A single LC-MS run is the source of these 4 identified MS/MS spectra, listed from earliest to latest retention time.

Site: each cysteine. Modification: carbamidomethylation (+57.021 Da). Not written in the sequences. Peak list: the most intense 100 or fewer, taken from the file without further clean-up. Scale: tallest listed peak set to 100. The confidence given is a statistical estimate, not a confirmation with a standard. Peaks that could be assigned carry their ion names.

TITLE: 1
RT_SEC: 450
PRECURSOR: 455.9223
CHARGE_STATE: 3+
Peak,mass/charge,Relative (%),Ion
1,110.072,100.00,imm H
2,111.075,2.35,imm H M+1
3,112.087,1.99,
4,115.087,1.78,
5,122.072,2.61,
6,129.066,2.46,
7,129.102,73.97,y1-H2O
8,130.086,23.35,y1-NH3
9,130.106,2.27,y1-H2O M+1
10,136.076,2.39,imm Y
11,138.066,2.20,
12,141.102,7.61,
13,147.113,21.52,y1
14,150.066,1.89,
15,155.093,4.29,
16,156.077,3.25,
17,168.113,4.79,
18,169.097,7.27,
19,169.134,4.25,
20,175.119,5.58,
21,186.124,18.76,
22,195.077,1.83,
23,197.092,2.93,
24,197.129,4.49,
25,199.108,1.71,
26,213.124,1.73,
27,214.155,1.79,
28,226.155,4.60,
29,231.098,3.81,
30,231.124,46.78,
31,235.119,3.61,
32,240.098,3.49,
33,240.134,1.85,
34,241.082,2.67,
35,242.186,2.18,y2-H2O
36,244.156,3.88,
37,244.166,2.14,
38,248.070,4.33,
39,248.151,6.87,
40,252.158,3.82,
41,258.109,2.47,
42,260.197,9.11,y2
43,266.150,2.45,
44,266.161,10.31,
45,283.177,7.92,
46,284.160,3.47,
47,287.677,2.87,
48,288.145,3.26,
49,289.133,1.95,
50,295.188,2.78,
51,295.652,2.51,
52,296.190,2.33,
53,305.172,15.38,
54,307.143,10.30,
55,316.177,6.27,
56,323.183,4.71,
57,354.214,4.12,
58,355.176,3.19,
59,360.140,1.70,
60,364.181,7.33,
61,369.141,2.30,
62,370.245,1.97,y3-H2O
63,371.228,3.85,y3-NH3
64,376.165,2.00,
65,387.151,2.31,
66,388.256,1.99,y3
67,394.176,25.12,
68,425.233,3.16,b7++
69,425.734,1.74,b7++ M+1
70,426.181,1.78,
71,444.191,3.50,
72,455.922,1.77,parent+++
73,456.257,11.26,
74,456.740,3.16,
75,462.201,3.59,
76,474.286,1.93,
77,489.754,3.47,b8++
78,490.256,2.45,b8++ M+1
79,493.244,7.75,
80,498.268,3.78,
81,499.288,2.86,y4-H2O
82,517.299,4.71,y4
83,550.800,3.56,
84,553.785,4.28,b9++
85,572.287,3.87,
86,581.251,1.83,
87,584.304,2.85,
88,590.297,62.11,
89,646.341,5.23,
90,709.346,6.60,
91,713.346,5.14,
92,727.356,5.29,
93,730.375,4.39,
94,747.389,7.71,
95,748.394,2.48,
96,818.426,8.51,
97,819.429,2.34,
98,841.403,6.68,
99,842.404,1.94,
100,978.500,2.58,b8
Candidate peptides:
  HQLPLPYEQLK: 0.90
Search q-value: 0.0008

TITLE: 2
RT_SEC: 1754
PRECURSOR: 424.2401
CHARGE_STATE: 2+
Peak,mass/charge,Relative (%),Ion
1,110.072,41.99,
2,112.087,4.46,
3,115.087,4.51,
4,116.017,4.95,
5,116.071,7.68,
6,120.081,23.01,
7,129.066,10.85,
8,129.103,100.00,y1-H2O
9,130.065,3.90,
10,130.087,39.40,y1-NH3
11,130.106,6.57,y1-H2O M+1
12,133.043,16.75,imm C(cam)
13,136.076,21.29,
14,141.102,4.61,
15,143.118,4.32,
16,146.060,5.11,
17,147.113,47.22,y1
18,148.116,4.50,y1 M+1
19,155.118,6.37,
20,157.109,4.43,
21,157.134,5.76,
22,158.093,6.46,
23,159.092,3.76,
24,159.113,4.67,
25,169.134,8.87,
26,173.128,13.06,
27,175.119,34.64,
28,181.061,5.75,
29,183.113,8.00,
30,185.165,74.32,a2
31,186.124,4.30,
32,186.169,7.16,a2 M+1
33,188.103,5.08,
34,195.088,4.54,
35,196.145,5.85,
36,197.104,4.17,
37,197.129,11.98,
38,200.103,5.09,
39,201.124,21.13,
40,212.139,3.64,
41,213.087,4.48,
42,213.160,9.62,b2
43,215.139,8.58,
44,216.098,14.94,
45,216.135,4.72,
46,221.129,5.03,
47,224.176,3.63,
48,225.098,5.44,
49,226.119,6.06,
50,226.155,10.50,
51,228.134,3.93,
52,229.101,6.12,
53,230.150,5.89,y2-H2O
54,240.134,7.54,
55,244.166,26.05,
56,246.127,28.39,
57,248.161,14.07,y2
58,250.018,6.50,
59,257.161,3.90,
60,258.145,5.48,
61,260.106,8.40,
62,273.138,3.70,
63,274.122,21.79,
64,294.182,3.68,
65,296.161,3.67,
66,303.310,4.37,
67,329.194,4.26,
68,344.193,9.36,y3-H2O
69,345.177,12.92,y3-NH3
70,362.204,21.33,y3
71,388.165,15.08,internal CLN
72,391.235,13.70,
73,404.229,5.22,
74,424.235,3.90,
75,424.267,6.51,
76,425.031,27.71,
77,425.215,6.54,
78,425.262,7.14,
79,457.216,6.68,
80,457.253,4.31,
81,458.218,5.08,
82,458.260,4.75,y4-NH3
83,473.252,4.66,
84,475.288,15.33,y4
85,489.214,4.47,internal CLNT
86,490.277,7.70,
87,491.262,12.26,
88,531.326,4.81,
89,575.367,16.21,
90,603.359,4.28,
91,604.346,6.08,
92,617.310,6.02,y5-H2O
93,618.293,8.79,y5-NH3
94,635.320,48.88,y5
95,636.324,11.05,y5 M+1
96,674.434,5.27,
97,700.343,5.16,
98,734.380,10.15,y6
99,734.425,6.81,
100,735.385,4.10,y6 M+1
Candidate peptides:
  LVCLNTK: 0.99
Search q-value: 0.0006

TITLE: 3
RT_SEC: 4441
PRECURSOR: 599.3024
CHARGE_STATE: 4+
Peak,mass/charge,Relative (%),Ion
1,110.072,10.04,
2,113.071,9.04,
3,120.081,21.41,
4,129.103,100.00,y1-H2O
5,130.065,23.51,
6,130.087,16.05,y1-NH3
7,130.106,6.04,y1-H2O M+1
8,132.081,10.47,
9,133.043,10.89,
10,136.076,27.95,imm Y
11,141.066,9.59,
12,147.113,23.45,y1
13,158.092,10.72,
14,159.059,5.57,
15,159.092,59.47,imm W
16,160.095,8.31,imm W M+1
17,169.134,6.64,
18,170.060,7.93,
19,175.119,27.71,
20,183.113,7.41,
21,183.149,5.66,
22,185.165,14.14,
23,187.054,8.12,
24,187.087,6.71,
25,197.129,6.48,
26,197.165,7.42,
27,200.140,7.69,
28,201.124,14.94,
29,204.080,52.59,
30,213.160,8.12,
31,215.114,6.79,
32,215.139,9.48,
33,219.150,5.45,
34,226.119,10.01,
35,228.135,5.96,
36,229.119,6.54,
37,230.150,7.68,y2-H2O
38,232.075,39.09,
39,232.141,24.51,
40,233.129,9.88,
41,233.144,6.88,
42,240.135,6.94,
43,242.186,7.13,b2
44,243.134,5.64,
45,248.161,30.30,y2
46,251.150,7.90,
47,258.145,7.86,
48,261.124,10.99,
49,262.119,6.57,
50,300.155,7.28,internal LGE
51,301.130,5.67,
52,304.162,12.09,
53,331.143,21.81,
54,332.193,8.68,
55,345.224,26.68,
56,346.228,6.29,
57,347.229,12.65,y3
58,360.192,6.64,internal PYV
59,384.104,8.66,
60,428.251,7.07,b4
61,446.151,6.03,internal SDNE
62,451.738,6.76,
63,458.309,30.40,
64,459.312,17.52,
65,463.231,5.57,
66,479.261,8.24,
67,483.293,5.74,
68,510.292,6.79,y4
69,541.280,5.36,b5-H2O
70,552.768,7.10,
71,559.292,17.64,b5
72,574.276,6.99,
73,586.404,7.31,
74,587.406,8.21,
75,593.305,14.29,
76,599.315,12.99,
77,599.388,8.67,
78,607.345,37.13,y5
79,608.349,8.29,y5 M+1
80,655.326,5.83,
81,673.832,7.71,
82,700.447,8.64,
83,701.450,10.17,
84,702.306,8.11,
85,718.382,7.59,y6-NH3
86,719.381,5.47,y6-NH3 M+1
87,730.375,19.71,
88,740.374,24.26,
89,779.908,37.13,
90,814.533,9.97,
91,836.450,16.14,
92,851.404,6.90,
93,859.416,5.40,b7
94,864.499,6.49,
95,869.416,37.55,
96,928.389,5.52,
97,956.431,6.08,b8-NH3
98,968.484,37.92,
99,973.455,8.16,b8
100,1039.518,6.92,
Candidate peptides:
  KLGEMWNNLSDNEKQPYVTK: 0.99
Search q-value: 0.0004

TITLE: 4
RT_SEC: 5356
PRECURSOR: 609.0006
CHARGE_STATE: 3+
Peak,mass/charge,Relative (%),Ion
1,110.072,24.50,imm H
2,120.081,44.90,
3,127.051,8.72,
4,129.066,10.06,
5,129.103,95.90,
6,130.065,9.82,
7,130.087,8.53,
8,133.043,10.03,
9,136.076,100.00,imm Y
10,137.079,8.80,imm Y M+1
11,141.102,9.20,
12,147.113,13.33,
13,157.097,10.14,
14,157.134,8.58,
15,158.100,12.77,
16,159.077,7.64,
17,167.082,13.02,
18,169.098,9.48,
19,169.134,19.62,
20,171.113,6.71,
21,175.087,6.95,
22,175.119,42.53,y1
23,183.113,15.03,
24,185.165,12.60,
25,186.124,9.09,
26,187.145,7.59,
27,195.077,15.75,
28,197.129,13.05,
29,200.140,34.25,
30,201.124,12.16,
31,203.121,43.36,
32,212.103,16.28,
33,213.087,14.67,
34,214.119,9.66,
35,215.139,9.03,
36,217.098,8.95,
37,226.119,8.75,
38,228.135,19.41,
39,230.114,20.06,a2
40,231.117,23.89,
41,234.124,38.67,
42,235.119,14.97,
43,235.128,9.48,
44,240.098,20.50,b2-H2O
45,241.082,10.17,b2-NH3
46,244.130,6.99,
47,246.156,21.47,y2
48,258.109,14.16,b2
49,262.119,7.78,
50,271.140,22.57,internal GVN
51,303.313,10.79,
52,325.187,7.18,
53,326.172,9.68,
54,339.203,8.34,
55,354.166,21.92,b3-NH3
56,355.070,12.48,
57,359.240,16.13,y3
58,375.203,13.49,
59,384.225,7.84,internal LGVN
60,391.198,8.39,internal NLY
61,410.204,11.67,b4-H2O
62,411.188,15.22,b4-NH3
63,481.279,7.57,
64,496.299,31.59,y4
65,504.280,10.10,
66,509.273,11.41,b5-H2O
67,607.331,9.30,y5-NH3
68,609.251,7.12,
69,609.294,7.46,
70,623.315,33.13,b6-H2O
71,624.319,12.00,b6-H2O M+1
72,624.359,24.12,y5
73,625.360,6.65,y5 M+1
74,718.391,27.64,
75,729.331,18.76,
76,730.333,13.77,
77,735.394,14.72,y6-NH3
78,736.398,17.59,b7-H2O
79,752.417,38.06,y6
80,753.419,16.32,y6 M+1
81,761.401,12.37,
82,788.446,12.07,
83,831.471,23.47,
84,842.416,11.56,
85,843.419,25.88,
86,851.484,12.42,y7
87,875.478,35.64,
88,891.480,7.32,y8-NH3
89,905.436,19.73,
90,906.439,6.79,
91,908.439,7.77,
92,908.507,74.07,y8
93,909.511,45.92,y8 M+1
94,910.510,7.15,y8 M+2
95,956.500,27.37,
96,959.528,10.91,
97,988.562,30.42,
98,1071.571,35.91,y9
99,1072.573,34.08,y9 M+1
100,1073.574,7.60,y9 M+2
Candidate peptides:
  QELGVNLYGVQQHLAR: 0.99
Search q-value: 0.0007

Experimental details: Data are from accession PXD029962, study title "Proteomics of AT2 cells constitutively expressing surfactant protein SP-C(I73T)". Taxonomy: Mus musculus. AT2 cells isolated, proteins extracted by MPLEx, reduced, alkylated, trypsin digested, C18 desalted; nanoLC (70 cm C18) on Q Exactive HF-X, data-dependent HCD, label-free. Recorded for this sample: strain: C57BL/6J; material: isolated lung alveolar type 2 cells; genotype: wild type (WT/CreERT). Protein digestion was performed with trypsin. Fragmentation = HCD.